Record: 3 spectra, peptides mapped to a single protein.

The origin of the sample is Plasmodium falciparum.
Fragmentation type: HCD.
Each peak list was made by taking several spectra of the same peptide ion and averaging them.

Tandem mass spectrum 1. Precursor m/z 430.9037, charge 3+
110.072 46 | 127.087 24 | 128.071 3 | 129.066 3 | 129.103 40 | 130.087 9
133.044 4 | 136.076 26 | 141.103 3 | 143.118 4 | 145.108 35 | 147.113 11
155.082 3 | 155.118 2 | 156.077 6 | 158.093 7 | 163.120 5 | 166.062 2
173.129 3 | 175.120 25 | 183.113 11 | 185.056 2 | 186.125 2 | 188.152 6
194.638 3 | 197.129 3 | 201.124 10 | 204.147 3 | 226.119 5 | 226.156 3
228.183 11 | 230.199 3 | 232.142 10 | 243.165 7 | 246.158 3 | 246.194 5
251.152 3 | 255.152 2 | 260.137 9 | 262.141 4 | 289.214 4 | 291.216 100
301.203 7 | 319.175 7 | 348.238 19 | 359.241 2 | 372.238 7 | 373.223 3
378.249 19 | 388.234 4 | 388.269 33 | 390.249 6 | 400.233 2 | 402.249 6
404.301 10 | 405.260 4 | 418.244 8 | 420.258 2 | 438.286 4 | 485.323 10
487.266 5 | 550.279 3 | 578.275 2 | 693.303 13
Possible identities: {"[iTRAQ4plex]-SSVC[Carbamidomethyl]DIPPK[iTRAQ4plex]": 0.99}
Annotation: 291.216 -> y1; 145.108 -> cleaved tag; 388.269 -> y2; 693.303 -> b5; 232.142 -> b1; 485.323 -> y3; 418.244 -> b3; 319.175 -> b2; 243.165 -> y3++; 390.249 -> a3; 133.044 -> imm C(cam); 204.147 -> a1; 194.638 -> y2++; 550.279 -> a4; 400.233 -> b3-H2O; 186.125 -> y2-NH3++; 578.275 -> b4

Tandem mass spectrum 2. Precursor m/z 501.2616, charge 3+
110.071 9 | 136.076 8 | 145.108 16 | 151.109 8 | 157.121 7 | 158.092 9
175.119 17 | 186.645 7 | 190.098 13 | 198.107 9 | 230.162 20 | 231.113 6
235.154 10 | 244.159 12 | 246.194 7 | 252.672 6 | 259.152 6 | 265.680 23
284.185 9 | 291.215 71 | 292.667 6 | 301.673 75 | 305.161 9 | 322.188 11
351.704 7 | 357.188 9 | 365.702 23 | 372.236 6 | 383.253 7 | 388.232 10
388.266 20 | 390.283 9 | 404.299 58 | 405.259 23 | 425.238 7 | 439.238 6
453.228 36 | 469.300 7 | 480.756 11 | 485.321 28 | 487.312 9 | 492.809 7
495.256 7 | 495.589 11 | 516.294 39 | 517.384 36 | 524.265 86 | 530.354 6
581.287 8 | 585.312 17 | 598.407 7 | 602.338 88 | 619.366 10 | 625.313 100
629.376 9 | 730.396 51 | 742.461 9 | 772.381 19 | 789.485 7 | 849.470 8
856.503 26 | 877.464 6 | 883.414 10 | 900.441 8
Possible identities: {"[iTRAQ4plex]-RVSDQFTAMFR": 0.99}
Annotation: 625.313 -> y5; 602.338 -> b4; 524.265 -> y4; 301.673 -> b4++; 730.396 -> b5; 453.228 -> y3; 365.702 -> b5++; 772.381 -> y6; 175.119 -> y1; 585.312 -> b4-NH3; 145.108 -> cleaved tag; 244.159 -> b3++; 322.188 -> y2; 495.589 -> precursor-NH3+++; 480.756 -> b7-H2O++; 235.154 -> b3-H2O++; 883.414 -> y7-NH3; 158.092 -> y1-NH3; 487.312 -> b3; 357.188 -> b5-NH3++; 305.161 -> y2-NH3; 849.470 -> a6; 900.441 -> y7; 151.109 -> b1++; 383.253 -> b2-NH3; 495.256 -> precursor-H2O+++; 469.300 -> b3-H2O; 439.238 -> b6++; 292.667 -> b4-H2O++; 877.464 -> b6

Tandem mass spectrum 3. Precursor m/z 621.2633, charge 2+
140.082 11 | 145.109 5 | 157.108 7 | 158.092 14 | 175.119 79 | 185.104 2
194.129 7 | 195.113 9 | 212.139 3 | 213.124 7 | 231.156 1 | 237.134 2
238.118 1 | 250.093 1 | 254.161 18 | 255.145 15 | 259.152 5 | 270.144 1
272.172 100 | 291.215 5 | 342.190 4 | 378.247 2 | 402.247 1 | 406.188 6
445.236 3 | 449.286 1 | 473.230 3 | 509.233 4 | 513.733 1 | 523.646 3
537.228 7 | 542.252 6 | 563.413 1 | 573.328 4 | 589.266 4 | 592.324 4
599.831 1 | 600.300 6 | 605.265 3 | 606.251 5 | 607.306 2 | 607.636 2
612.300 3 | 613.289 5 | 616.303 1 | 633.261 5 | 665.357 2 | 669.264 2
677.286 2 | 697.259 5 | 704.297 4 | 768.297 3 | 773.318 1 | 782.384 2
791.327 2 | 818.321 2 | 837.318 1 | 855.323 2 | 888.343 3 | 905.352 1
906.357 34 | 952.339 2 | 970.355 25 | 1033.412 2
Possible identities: {"[iTRAQ4plex]-NM[Oxidation]MC[Carbamidomethyl]ASDPR": 0.95}
Annotation: 272.172 -> y2; 175.119 -> y1; 906.357 -> b7-CH4SO; 970.355 -> b7; 254.161 -> y2-H2O; 255.145 -> y2-NH3; 158.092 -> y1-NH3; 157.108 -> y1-H2O; 537.228 -> b3; 406.188 -> b2; 145.109 -> cleaved tag; 697.259 -> b4; 633.261 -> b4-CH4SO; 259.152 -> b1; 704.297 -> b5-CH4SO; 342.190 -> b2-CH4SO; 509.233 -> a3; 589.266 -> precursor-CH4SO++; 768.297 -> b5; 473.230 -> b3-CH4SO; 952.339 -> b7-H2O; 669.264 -> a4; 791.327 -> b6-CH4SO; 818.321 -> y7-H2O; 855.323 -> b6; 837.318 -> b6-H2O; 231.156 -> a1

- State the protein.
  Tubulin beta chain (PF10_0084, Q7KQL5).

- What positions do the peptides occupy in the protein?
  NMMCASDPR (298-306), SSVCDIPPK (351-359), RVSDQFTAMFR (380-390).

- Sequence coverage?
  7% of the sequence (29 out of 445 residues).